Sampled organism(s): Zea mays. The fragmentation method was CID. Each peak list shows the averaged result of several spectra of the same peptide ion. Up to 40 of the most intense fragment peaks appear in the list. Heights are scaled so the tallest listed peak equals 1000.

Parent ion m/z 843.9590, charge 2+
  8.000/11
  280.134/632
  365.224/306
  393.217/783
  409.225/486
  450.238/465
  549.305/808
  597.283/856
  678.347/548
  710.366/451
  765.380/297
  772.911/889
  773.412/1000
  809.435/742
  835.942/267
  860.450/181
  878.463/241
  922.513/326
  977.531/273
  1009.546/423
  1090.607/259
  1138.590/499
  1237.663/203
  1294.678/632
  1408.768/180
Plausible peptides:
#1 AAHLGVESIVIGMPHR	0.99
Formula: C74H123N23O20S | Monoisotopic mass: 1685.9035 Da | Backbone bonds with an ion: 11 of 15
Annotated peaks:
b3 280.134
a4 365.224
b4 393.217
y3 409.225
b5 450.238
b6 549.305
y5 597.283
b7 678.347
y6 710.366
b8 765.380
y14++ 772.911
y14++ M+1 773.412
y7 809.435
b9-H2O 860.450
b9 878.463
y8 922.513
b10 977.531
y9 1009.546
b11 1090.607
y10 1138.590
y11 1237.663
y12 1294.678